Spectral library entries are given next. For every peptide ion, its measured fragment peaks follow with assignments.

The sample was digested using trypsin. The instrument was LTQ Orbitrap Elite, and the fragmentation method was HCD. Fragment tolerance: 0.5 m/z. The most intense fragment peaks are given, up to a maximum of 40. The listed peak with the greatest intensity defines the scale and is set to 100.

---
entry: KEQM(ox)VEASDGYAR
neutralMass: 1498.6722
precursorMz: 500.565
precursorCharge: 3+
MZ: [129.1, 175.1, 203.1, 221.2, 229.1, 246.2, 258.3, 267.2, 270.8, 302.8, 316.8, 334.9, 340.8, 349.3, 381.4, 386.2, 409.3, 466.3, 467.3, 469.3, 533.3, 534.3, 568.3, 581.3, 582.3, 604.4, 632.4, 633.4, 650.4, 668.4, 669.3, 721.4, 739.4, 740.3, 761.4, 762.4, 832.4, 833.4, 850.4, 868.4]
i: [10, 19, 10, 11, 14, 20, 12, 34, 18, 31, 12, 9, 10, 14, 15, 23, 16, 100, 25, 19, 53, 14, 10, 67, 18, 10, 55, 19, 10, 79, 27, 17, 83, 29, 39, 12, 24, 9, 15, 20]
ion: [null, "y1", null, null, null, "y2", "b2 or b4-H2O++", "b4++", null, null, "b5++", "y6++", null, null, "b6++", "b3", "y3", "y4", "y4 iso1", null, "b4", "b4 iso1", null, "y5", "y5 iso1", "a5", "b5", "b5 iso1", null, "y6", "y6 iso1", "y7-H2O", "y7", "y7 iso1", "b6", "b6 iso1", "b7", "b7 iso1", "y8-H2O", "y8"]
Confidence: 99%

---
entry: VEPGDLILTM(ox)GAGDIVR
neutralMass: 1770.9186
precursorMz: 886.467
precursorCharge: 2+
MZ: [175.1, 187.2, 200.2, 201.2, 229.1, 270.1, 333.2, 355.2, 383.2, 387.2, 468.3, 478.3, 496.3, 559.3, 674.8, 682.3, 687.4, 688.0, 692.6, 695.9, 740.5, 763.5, 770.4, 772.5, 773.4, 834.5, 871.5, 931.8, 932.6, 935.6, 936.5, 984.6, 985.6, 1048.6, 1049.6, 1097.7, 1135.6, 1161.6, 1162.7, 1543.9]
i: [13, 13, 16, 23, 19, 51, 12, 26, 52, 15, 25, 12, 33, 19, 13, 12, 23, 12, 13, 13, 26, 24, 13, 100, 15, 14, 32, 19, 12, 67, 19, 44, 12, 77, 30, 13, 19, 21, 13, 12]
ion: ["y1", null, null, "a2", "b2", null, null, "a4", "b4", "y3", "y9++", null, null, "y5", null, null, "y7", null, null, null, null, "y15-H2O++", null, "y15++", null, "y8", null, null, null, "y9", "y9 iso1", null, null, "y10", "y10 iso1", null, null, "y11", "y11 iso1", "y15"]
Confidence: 95%

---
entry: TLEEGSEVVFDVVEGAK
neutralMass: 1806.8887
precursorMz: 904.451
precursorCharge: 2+
MZ: [159.1, 171.2, 187.2, 215.1, 226.2, 231.1, 241.1, 243.2, 259.1, 316.1, 358.3, 404.2, 427.1, 474.3, 503.2, 544.4, 599.3, 602.4, 659.8, 674.7, 690.8, 710.4, 717.5, 763.9, 817.6, 823.4, 864.5, 865.5, 885.4, 963.5, 964.7, 1062.6, 1063.6, 1191.7, 1278.6, 1335.6, 1464.9, 1465.9, 1593.9, 1594.7]
i: [26, 24, 100, 66, 20, 26, 19, 20, 47, 18, 18, 23, 21, 41, 26, 28, 23, 30, 18, 18, 19, 20, 28, 18, 18, 21, 57, 33, 18, 60, 20, 22, 20, 20, 20, 47, 19, 26, 18, 18]
ion: [null, null, "a2", "b2", null, null, null, null, null, "a3", null, "y4", null, null, "y5", null, "b6-H2O", "y6", null, null, null, null, "y7", null, null, null, "y8", "y8 iso1", null, "y9", null, "y10", null, "y11", "y12", "y13", "y14", null, "y15", null]
Confidence: 99%

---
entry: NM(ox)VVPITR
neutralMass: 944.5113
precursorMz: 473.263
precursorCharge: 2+
MZ: [129.1, 141.1, 147.1, 170.1, 175.1, 181.0, 182.1, 198.1, 199.1, 221.1, 243.9, 245.1, 262.1, 263.1, 297.2, 299.2, 308.3, 327.1, 344.2, 361.2, 362.2, 384.3, 398.2, 424.4, 432.8, 441.2, 441.9, 455.3, 456.3, 460.1, 464.5, 469.3, 486.3, 487.3, 585.4, 586.4, 615.3, 684.5, 685.5, 720.4]
i: [7, 6, 5, 16, 8, 21, 7, 8, 6, 7, 13, 8, 45, 10, 7, 7, 14, 9, 5, 20, 7, 7, 5, 13, 10, 5, 5, 9, 9, 5, 6, 7, 100, 20, 50, 15, 9, 59, 22, 5]
ion: [null, null, null, null, "y1", null, null, null, null, null, "y4++", null, "b2", null, null, null, null, null, "b3-NH3", "b3", "b3 iso1", null, null, null, null, null, null, null, null, "b4", null, "y4-NH3", "y4", "y4 iso1", "y5", "y5 iso1", null, "y6", "y6 iso1", null]
Confidence: 99%

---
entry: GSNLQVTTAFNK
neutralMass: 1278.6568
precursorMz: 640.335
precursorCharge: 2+
MZ: [129.1, 147.1, 200.2, 228.1, 231.1, 241.2, 242.2, 244.1, 259.1, 260.1, 261.1, 262.1, 327.2, 344.2, 356.1, 372.2, 373.1, 408.3, 438.3, 465.3, 479.3, 483.3, 580.3, 581.4, 582.4, 623.0, 631.6, 632.4, 681.4, 682.4, 683.3, 780.5, 781.5, 890.5, 891.6, 892.5, 908.6, 909.6, 1021.7, 1022.6]
i: [12, 13, 11, 8, 7, 8, 8, 7, 49, 9, 24, 7, 6, 31, 7, 33, 12, 20, 7, 7, 22, 22, 29, 12, 20, 9, 16, 7, 92, 23, 7, 100, 29, 10, 20, 8, 78, 32, 17, 12]
ion: ["y1-H2O", "y1", null, null, "a3", "b3-H2O", null, "y2-NH3", "b3", null, "y2", null, null, "a4", null, "b4", "b4 iso1", "y3", null, null, "y4", "b5-NH3", "y5", null, "b6-NH3", null, "precursor-H2O++", null, "y6", null, null, "y7", "y7 iso1", "y8-H2O", "y8-NH3", "y8-NH3 iso1", "y8", "y8 iso1", "y9", "y9 iso1"]
Confidence: 99%

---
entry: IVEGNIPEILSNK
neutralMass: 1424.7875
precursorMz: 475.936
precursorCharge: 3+
MZ: [129.1, 147.1, 185.1, 199.1, 213.1, 221.1, 226.0, 227.1, 261.2, 283.1, 295.1, 301.1, 340.2, 342.2, 348.2, 368.3, 369.2, 386.2, 391.8, 396.2, 400.8, 401.9, 414.2, 461.3, 462.3, 468.3, 485.3, 496.2, 513.2, 514.2, 574.3, 575.4, 609.3, 626.4, 627.4, 703.4, 704.4, 800.5, 801.5, 802.4]
i: [18, 8, 32, 14, 20, 12, 7, 32, 9, 23, 11, 24, 17, 7, 26, 12, 13, 12, 13, 7, 100, 8, 11, 33, 7, 12, 12, 11, 27, 7, 35, 11, 7, 16, 7, 34, 9, 74, 26, 7]
ion: ["y1-H2O", "y1", "a2", null, "b2", null, null, null, "y2", null, null, null, null, "b3", "y3", null, null, null, "y7-H2O++", null, "y7++", null, null, "y4", "y4 iso1", null, "a5", "b5-NH3", "b5", "b5 iso1", "y5", "y5 iso1", "b6-NH3", "b6", "b6 iso1", "y6", "y6 iso1", "y7", "y7 iso1", null]
Confidence: 99%